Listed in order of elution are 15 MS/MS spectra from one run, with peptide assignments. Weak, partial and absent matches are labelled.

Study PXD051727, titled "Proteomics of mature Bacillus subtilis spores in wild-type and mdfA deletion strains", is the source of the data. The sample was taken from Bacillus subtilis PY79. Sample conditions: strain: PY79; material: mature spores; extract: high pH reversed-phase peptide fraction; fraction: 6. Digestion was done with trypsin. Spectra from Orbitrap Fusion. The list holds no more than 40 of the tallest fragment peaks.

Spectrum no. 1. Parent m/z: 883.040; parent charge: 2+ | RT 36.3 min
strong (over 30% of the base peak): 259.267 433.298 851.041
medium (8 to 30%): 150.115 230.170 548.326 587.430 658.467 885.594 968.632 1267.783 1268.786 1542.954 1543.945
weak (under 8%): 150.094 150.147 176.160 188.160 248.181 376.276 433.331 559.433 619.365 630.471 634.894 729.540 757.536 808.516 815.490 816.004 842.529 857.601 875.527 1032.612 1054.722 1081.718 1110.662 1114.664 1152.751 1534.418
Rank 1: (tmt)-K(tmt)AVQM(ox)LAN(deam)GK(tmt) isolated at M+1
Estimated probability: 90%
Theoretical neutral mass: 1763.0584 Da; Explained intensity: 49%; From protein: Glycine betaine transport ATP-binding protein OpuAA (opuAA, P46920); Protein positions: 25-34
Labelled peaks: 230.170 (whole tag), 376.276 (y1), 433.298 (y2), 548.326 (y3), 559.433 (a1), 587.430 (b1), 619.365 (y4), 630.471 (a2), 658.467 (b2), 729.540 (a3), 757.536 (b3), 815.490 (y6-CH4SO), 857.601 (a4), 885.594 (b4), 968.632 (b5-CH4SO), 1081.718 (b6-CH4SO), 1152.751 (b7-CH4SO), 1267.783 (b8-CH4SO), 1268.786 (b8-CH4SO iso1)

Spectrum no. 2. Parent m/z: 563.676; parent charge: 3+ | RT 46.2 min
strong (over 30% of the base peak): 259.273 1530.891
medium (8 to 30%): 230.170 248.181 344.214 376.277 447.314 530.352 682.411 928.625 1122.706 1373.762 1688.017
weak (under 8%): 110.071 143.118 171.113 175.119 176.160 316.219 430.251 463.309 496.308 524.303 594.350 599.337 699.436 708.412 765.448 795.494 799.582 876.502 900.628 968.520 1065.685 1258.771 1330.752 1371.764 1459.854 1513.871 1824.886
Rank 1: (tmt)-AELRLPAGTSSK(tmt) isolated at M+1
Estimated probability: 90%
Theoretical neutral mass: 1687.0034 Da; Explained intensity: 24%; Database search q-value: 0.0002; From protein: Uncharacterized protein YxbC (yxbC, P46327); Protein positions: 119-130
Labelled peaks: 230.170 (whole tag), 376.277 (y1), 430.251 (b2), 463.309 (y2), 682.411 (b4-NH3), 699.436 (b4), 708.412 (y5), 795.494 (b5-NH3), 876.502 (y7), 1258.771 (y10), 1688.017 (p)

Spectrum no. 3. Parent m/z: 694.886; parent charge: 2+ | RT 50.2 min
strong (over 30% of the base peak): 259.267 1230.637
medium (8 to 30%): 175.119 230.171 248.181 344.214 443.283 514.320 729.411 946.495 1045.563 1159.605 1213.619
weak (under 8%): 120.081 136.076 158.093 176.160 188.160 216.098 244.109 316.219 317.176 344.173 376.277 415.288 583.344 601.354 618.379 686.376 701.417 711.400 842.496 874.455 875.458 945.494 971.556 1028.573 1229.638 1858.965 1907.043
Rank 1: (tmt)-NVASQIQGWR isolated at M+1
Estimated probability: 99%
Theoretical neutral mass: 1386.7571 Da; Explained intensity: 34%; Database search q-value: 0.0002; From protein: Uncharacterized protein YdbA (ydbA, P96596); Protein positions: 200-209
Labelled peaks: 158.093 (y1-NH3), 175.119 (y1), 230.171 (whole tag), 316.219 (a1), 344.173 (y2-NH3), 344.214 (b1), 415.288 (a2), 443.283 (b2), 514.320 (b3), 583.344 (b4-H2O), 601.354 (b4), 701.417 (a5), 711.400 (b5-H2O), 729.411 (b5), 842.496 (b6), 874.455 (y7), 875.458 (y7 iso1), 945.494 (y8), 946.495 (y8 iso1)

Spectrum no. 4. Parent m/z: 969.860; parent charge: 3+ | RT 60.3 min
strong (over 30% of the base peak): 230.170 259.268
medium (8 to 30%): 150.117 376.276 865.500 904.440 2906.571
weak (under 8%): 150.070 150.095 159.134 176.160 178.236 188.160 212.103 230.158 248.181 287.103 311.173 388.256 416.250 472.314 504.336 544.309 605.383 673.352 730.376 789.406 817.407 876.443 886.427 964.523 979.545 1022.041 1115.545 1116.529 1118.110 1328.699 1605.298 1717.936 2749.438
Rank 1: (tmt)-WQEGSSPNVLENK(tmt)NPYTQK(tmt) isolated at M+1
Estimated probability: 85%
Theoretical neutral mass: 2905.5543 Da; Explained intensity: 46%; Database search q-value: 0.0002; From protein: Benzaldehyde dehydrogenase YfmT (yfmT, O06478); Protein positions: 16-34
Labelled peaks: 230.170 (whole tag), 311.173 (int PNV), 376.276 (y1), 388.256 (a1), 416.250 (b1), 504.336 (y2), 544.309 (b2), 605.383 (y3), 673.352 (b3), 730.376 (b4), 789.406 (a5), 817.407 (b5), 865.500 (y5), 876.443 (a6), 886.427 (b6-H2O), 904.440 (b6), 964.523 (b13^2), 979.545 (y6), 1115.545 (b8), 2906.571 (p)

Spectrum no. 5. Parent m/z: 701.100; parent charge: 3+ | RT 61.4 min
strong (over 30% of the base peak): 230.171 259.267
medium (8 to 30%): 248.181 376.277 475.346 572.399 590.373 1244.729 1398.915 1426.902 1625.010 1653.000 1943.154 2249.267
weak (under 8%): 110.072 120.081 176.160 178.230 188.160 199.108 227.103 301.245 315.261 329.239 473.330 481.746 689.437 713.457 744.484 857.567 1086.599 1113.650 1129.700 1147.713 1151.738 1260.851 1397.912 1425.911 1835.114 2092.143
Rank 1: (tmt)-VTLNK(tmt)DN(deam)LTAPVK(tmt)
Estimated probability: 95%
Theoretical neutral mass: 2100.2763 Da; Explained intensity: 29%; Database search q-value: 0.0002; From protein: D-alanyl-D-alanine carboxypeptidase DacA (dacA, P08750); Protein positions: 362-374
Labelled peaks: 230.171 (whole tag), 301.245 (a1), 329.239 (b1), 376.277 (y1), 475.346 (y2), 572.399 (y3), 744.484 (y5), 857.567 (y6), 1129.700 (b6), 1244.729 (b7)

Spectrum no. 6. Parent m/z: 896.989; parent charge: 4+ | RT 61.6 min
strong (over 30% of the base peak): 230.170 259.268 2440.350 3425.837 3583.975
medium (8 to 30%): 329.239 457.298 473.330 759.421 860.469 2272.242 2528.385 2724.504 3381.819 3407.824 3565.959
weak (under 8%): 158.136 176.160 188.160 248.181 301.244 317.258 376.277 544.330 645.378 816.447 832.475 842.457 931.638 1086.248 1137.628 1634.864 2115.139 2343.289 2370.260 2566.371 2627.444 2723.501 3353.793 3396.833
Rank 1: (tmt)-VQSTNTPVSPAPSEEK(tmt)GEWFTK(tmt)PK(tmt) with an aluminium ion in place of three protons (+23.958 Da); the site is not settled
Estimated probability: 40%
Labelled peaks: 230.170 (whole tag), 301.244 (a1), 329.239 (b1), 376.277 (y1), 457.298 (b2), 473.330 (y2), 544.330 (b3), 645.378 (b4), 759.421 (b5), 832.475 (a6), 842.457 (b6-H2O), 860.469 (b6), 931.638 (y4), 1086.248 (y23^3), 1137.628 (y13^2)

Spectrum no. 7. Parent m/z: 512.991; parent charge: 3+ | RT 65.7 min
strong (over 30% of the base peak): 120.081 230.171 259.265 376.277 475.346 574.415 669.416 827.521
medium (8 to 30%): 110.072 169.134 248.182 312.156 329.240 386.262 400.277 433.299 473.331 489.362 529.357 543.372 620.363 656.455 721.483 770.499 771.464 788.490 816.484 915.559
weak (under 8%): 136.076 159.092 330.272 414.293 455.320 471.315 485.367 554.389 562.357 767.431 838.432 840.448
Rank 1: K(tmt)PVDFFVVK(tmt)
Estimated probability: 95%
Theoretical neutral mass: 1535.9481 Da; Explained intensity: 54%; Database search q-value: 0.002; From protein: Phenylalanine--tRNA ligase beta subunit (pheT, P17922); Protein positions: 618-626
Labelled peaks: 120.081 (immonium F), 230.171 (whole tag), 312.156 (int PVD), 330.272 (a1), 376.277 (y1), 455.320 (b2), 475.346 (y2), 554.389 (b3), 574.415 (y3), 669.416 (b4), 721.483 (y4), 788.490 (a5), 816.484 (b5)

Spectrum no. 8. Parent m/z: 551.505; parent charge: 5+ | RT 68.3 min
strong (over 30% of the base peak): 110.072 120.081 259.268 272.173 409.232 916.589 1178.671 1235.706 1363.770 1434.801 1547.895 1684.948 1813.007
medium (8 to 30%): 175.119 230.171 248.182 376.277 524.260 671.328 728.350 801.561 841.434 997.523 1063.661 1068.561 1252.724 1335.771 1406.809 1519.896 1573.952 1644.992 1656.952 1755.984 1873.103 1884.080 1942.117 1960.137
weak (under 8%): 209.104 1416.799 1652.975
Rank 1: (tmt)-K(tmt)TIDFN(deam)GQALHAGVLGFDHPR isolated at M+1
Estimated probability: 90%
Theoretical neutral mass: 2751.4862 Da; Explained intensity: 76%; From protein: Uncharacterized RNA pseudouridine synthase YlyB (ylyB, Q45480); Protein positions: 257-277
Labelled peaks: 110.072 (immonium H), 120.081 (immonium F), 175.119 (y1), 209.104 (int HA), 230.171 (whole tag), 272.173 (y2), 409.232 (y3), 524.260 (y4), 671.328 (y5), 728.350 (y6), 801.561 (b3), 841.434 (y7), 916.589 (b4), 997.523 (y9), 1063.661 (b5), 1068.561 (y10), 1235.706 (b7), 1335.771 (a8), 1363.770 (b8), 1406.809 (a9), 1416.799 (b9-H2O), 1434.801 (b9), 1519.896 (a10), 1547.895 (b10), 1656.952 (a11), 1684.948 (b11), 1755.984 (b12), 1813.007 (b13)

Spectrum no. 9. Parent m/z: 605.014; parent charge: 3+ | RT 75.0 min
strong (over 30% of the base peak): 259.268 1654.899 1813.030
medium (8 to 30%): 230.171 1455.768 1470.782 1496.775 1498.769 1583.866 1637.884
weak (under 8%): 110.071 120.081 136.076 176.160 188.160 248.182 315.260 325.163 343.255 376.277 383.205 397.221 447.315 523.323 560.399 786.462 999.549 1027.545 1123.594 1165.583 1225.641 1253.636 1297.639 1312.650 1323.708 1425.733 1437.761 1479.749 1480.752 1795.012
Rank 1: (tmt)-IFSLNSNPELAK(tmt) and a sodium ion in place of a proton (+21.982 Da), position not fixed by the fragments
Estimated probability: 90%
From protein: Ribose-phosphate pyrophosphokinase (prs, P14193); Protein positions: 12-23
Labelled peaks: 120.081 (immonium F), 230.171 (whole tag), 315.260 (a1), 343.255 (b1), 376.277 (y1), 447.315 (y2), 560.399 (y3), 1123.594 (y8), 1225.641 (a9), 1253.636 (b9), 1323.708 (y10), 1437.761 (b11), 1470.782 (y11), 1813.030 (p)

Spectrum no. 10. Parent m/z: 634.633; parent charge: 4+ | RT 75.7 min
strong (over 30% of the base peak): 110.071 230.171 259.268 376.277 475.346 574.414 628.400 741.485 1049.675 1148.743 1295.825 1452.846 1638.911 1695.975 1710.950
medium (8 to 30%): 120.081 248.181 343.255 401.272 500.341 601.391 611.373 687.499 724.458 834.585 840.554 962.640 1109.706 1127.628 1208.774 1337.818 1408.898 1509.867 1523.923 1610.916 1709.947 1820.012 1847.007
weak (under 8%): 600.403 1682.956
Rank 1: (tmt)-IPRPAVVFVEN(deam)GEAHLVVK(tmt) isolated at M+2
Estimated probability: 90%
Theoretical neutral mass: 2532.4834 Da; Explained intensity: 50%; From protein: Diaminopimelate decarboxylase (lysA, P23630); Protein positions: 401-419
Labelled peaks: 110.071 (immonium H), 120.081 (immonium F), 230.171 (whole tag), 343.255 (b1), 376.277 (y1), 475.346 (y2), 574.414 (y3), 687.499 (y4), 962.640 (b7), 1109.706 (b8), 1208.774 (b9), 1337.818 (b10), 1452.846 (b11), 1509.867 (b12), 1610.916 (a13), 1638.911 (b13), 1709.947 (b14), 1710.950 (b14 iso1), 1847.007 (b15)

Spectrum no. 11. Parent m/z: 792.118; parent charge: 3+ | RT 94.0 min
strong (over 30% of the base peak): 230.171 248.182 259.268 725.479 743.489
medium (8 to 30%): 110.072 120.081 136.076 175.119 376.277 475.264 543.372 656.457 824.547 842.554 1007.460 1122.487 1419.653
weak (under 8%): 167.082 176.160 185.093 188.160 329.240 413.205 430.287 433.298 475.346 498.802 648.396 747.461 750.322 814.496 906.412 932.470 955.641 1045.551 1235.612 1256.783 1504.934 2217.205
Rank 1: (tmt)-LGFTVGEADDLLVVTVPSRR isolated at M+1
Estimated probability: 60%
Labelled peaks: 120.081 (immonium F), 175.119 (y1), 230.171 (whole tag), 648.396 (b4), 747.461 (b5), 814.496 (y7)

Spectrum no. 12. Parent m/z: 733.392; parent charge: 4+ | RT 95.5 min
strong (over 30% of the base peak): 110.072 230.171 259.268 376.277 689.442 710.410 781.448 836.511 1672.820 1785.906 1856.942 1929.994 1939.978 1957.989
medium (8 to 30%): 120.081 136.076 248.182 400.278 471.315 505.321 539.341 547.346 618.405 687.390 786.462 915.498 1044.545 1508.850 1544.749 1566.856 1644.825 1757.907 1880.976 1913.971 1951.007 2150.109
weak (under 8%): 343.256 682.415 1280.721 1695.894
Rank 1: (tmt)-LGFYAPTAGQEASQIATHFALEK(tmt) and a sodium ion in place of a proton (+21.982 Da), position not fixed by the fragments
Estimated probability: 90%
From protein: Pyruvate dehydrogenase E1 component subunit alpha (pdhA, P21881); Protein positions: 75-97
Labelled peaks: 110.072 (immonium H), 120.081 (immonium F), 136.076 (immonium Y), 230.171 (whole tag), 343.256 (b1), 376.277 (y1), 400.278 (b2), 505.321 (y2), 547.346 (b3), 618.405 (y3), 682.415 (a4), 689.442 (y4), 710.410 (b4), 781.448 (b5), 836.511 (y5), 1544.749 (b13), 1644.825 (a14), 1672.820 (b14), 1695.894 (y13), 1757.907 (a15), 1785.906 (b15), 1856.942 (b16), 1880.976 (y15), 1929.994 (a17), 1939.978 (b17-H2O), 1957.989 (b17), 2150.109 (y18)

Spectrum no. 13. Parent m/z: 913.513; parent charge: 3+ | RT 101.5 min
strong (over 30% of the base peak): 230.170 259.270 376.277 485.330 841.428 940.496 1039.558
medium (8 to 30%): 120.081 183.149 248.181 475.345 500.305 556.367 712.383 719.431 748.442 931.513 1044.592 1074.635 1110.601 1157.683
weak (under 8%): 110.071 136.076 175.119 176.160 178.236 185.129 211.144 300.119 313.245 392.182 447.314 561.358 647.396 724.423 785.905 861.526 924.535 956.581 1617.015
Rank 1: (tmt)-IQFTPDLLPSDVTGVSIYNAK(tmt) isolated at M+2
Estimated probability: 90%
Theoretical neutral mass: 2735.5151 Da; Explained intensity: 24%; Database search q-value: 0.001; From protein: Uncharacterized protein YeaC (yeaC, P94474); Protein positions: 70-90
Labelled peaks: 120.081 (immonium F), 136.076 (immonium Y), 230.170 (whole tag), 376.277 (y1), 447.314 (y2), 561.358 (y3), 719.431 (b4), 724.423 (y4), 924.535 (y6), 931.513 (b6), 1044.592 (b7), 1157.683 (b8)

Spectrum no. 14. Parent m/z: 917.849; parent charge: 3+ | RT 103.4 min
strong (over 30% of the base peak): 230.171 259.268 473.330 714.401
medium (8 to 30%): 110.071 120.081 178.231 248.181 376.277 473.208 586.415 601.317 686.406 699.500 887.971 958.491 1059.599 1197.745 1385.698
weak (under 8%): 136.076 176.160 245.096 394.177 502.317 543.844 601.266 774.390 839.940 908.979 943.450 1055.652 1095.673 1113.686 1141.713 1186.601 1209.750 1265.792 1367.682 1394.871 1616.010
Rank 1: (tmt)-EQNIPM(ox)LDQAGVFYTVLIPK(tmt) isolated at M+1
Estimated probability: 98%
Theoretical neutral mass: 2749.5130 Da; Explained intensity: 63%; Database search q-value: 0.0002; From protein: ABC transporter ATP-binding protein YtrB (ytrB, O34641); Protein positions: 235-254
Labelled peaks: 120.081 (immonium F), 136.076 (immonium Y), 230.171 (whole tag), 245.096 (int PM(ox)), 376.277 (y1), 473.208 (int PM(ox)LD), 473.330 (y2), 586.415 (y3), 601.266 (int PM(ox)LDQ), 601.317 (b3), 686.406 (a4), 699.500 (y4), 714.401 (b4), 958.491 (b6), 1186.601 (b8), 1209.750 (y8), 1367.682 (b10-H2O), 1385.698 (b10)

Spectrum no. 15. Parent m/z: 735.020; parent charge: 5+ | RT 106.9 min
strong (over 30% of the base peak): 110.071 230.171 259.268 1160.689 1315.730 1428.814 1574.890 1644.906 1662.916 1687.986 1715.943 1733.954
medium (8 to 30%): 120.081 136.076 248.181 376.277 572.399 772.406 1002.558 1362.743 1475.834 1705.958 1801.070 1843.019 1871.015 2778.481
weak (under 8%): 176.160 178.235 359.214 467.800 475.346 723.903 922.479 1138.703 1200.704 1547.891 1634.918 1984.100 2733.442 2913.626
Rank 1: (tmt)-ELGQDK(tmt)ADIFSAHLLVLSDPELLNPVK(tmt) and a sodium ion in place of a proton (+21.982 Da), position not fixed by the fragments
Estimated probability: 90%
From protein: Phosphoenolpyruvate-protein phosphotransferase (ptsI, P08838); Protein positions: 64-90
Labelled peaks: 110.071 (immonium H), 120.081 (immonium F), 230.171 (whole tag), 359.214 (b1), 376.277 (y1), 475.346 (y2), 572.399 (y3), 772.406 (b5), 1138.703 (y8), 1200.704 (b7), 1315.730 (b8), 1362.743 (y10), 1428.814 (b9), 1475.834 (y11), 1574.890 (y12), 1634.918 (a11), 1644.906 (b11-H2O), 1662.916 (b11), 1687.986 (y13), 1705.958 (a12), 1715.943 (b12-H2O), 1733.954 (b12), 1801.070 (y14), 1843.019 (a13), 1871.015 (b13), 1984.100 (b14)